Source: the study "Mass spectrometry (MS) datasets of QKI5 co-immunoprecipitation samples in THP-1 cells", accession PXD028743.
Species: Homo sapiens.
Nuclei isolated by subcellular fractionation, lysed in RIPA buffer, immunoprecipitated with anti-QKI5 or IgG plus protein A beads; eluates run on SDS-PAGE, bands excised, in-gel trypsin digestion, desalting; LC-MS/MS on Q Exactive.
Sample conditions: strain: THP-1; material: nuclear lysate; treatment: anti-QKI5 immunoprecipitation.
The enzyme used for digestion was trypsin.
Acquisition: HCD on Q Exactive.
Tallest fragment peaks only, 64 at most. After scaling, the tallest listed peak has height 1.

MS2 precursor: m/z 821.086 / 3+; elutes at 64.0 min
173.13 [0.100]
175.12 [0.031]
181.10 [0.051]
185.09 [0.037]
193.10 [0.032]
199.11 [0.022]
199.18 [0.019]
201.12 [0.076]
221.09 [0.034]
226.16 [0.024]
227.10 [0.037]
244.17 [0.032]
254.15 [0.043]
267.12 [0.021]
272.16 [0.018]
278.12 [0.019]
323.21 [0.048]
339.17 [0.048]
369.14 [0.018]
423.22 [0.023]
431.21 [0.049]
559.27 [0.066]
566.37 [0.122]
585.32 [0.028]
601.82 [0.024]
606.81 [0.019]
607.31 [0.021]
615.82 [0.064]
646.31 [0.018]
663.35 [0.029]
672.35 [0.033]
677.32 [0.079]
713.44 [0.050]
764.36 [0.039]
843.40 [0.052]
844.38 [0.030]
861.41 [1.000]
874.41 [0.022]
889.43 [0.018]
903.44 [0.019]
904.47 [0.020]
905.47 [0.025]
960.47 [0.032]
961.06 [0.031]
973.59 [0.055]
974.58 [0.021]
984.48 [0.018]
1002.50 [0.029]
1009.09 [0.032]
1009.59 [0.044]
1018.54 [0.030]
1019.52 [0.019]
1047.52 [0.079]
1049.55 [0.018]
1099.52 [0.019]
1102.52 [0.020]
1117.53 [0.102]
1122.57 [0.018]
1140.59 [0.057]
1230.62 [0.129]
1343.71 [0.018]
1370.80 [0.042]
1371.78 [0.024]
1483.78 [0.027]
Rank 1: TSNTLEKDLDLLASVPSPSSSGSR 0.99
Modified residues: none; Elemental formula: C102H173N29O41; Theoretical neutral mass: 2460.2344 Da; Bonds covered: 12 of 23; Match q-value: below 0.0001; Organism: Homo sapiens; Precursor neutral mass: 2460.236 Da; Order not fixed by the main ion series: T1-E6, K7-D8, P18-S23
Peak labels:
175.12  y1
185.09  int. PS
254.15  int. LAS-18
272.16  int. LAS
339.17  y7^2
431.21  y9^2
559.27  b10^2
606.81  b11-18^2
607.31  b11-17^2
615.82  b11^2
646.31  b6
663.35  b12-18^2
672.35  b12^2
677.32  y7
764.36  y8
843.40  y9-18
844.38  y9-17
861.41  y9
889.43  b8
960.47  y10
1002.50  b9
1019.52  b20-18^2
1047.52  y11
1099.52  b10-18
1117.53  b10
1230.62  b11
1343.71  b12
1483.78  b14-18